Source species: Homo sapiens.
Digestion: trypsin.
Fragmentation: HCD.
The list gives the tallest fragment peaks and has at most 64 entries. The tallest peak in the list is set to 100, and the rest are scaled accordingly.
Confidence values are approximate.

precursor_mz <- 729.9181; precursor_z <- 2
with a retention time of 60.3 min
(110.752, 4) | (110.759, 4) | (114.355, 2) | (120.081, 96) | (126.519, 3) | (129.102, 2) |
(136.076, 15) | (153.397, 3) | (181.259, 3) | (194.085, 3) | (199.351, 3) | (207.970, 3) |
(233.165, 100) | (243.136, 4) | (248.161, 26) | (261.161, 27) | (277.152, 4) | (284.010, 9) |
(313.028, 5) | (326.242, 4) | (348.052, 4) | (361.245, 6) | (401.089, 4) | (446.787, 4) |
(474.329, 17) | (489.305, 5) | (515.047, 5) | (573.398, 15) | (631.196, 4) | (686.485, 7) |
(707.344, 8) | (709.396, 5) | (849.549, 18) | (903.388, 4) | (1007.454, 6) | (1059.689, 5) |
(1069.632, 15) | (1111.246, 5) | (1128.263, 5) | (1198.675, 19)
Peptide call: FLEGYYIVLITK
How sure: very high
Chemical formula: C73H111N13O18
Theoretical neutral mass: 1457.8170 Da
Explained intensity: 79%
Bonds covered: 8 of 11
From protein: Polyphosphoinositide phosphatase (FIG4, Q92562)
Protein positions: 101-112
Protein's organism: Homo sapiens
Order taken from the database: F1-L2, G4-Y5, T11-K12
Matched peaks:
248.161,y2
361.245,y3
474.329,y4
573.398,y5
686.485,y6
849.549,y7
1069.632,y9
1198.675,y10
261.161,b2
129.102,y1-H2O
233.165,a2
243.136,LE internal
326.242,IVL internal
489.305,YIVL internal
120.081,imm F
136.076,imm Y